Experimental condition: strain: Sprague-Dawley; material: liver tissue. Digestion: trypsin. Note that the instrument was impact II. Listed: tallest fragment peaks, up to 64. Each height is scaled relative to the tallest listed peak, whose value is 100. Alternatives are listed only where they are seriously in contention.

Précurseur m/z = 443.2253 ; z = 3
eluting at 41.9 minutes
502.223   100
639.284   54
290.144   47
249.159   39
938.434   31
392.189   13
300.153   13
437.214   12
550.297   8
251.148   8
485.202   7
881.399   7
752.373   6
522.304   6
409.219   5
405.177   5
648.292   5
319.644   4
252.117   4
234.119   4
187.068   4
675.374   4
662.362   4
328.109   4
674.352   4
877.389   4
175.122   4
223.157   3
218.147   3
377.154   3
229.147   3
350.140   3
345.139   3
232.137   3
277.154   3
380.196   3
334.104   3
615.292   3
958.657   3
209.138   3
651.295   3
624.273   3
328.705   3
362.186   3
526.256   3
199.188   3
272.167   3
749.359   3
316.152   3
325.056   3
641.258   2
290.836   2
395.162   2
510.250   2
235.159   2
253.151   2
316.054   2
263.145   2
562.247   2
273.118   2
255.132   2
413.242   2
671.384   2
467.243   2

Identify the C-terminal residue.
R (arginine).

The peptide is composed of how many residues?
A total of 11 residues.

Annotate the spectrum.
y_1 +R at 175.122, y_2 +D at 290.144, y_3 +D at 405.177, y_4 +P at 502.223, y_5 +H at 639.284, y_6 +L at 752.373, y_7 +E at 881.399, y_8 +G at 938.434, y_9^2 +I at 526.256, b_2 +YI at 277.154, y_2-NH3 at 273.118, y_4-NH3 at 485.202, b_6-H2O at 671.384, a_2 at 249.159, parent-H2O^3 at 437.214, internal LH at 251.148, internal IGE at 300.153, internal IIGE at 413.242

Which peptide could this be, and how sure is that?
* YIIGELHPDDR - 0.99